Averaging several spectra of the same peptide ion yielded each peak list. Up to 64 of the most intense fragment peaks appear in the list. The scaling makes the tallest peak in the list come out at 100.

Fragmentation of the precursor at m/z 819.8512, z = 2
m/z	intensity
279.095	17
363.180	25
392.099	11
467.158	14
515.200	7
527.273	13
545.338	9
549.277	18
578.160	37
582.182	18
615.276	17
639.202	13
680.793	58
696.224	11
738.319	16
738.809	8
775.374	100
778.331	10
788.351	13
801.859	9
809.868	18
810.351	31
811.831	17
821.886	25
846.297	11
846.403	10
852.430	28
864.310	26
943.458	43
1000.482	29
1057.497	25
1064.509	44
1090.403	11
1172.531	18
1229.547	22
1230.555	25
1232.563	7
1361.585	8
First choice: YN[Deamidated]MGN[Deamidated]GGPAPESVTDK
Estimated confidence: confident, 99%
Mods: deamidation on N2 and deamidation on N5 | Formula: C68H103N17O28S | Calculated monoisotopic mass: 1637.6879 Da | Cleavages seen: 11 of 15 | Residues the ladder does not order: P10-E11, S12-V13, T14-K16
Fragment matches:
- 775.37: y7
- 680.79: y14^2
- 943.46: y9
- 1000.48: y10
- 864.31: b9
- 363.18: y3
- 1230.56: y13 iso1
- 1057.50: y11
- 1229.55: y13
- 582.18: b5
- 1172.53: y12
- 549.28: y5
- 615.28: y13^2
- 279.10: b2
- 738.32: y15^2
- 467.16: b4
- 639.20: b6
- 696.22: b7
- 846.30: b9-H2O
- 1090.40: b11
- 846.40: y8
- 738.81: y15^2 iso1

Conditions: Organism: Zea mays. Peptide fragmentation: CID.